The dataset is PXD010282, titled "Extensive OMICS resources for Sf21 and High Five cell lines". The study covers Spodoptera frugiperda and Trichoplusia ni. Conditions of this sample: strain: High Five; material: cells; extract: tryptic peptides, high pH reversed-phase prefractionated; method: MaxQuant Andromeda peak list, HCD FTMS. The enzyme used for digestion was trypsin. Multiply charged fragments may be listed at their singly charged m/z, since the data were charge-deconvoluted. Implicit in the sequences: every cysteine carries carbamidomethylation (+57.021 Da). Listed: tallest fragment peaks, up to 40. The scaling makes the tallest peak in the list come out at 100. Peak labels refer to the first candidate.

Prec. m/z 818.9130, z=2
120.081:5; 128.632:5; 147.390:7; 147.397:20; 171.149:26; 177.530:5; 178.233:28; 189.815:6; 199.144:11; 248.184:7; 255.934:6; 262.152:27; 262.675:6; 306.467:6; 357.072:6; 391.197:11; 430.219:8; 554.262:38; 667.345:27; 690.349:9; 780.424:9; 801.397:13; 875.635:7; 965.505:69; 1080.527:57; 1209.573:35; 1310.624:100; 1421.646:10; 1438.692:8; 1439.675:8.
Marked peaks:
* 262.15 = y2
* 391.20 = y3
* 554.26 = y4
* 667.35 = y5
* 780.42 = y6
* 965.51 = y8
* 1080.53 = y9
* 1209.57 = y10
* 1310.62 = y11
* 1438.69 = y12
* 199.14 = b2
* 1421.65 = y12-NH3
* 171.15 = a2
Proposed sequence: VVQTEDGQILYESR - 99%
Formula: C70H113N19O26; Calculated monoisotopic mass: 1635.8104 Da; Intensity explained: 74%; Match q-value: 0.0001; Species: Trichoplusia ni; Precursor neutral mass: 1635.811 Da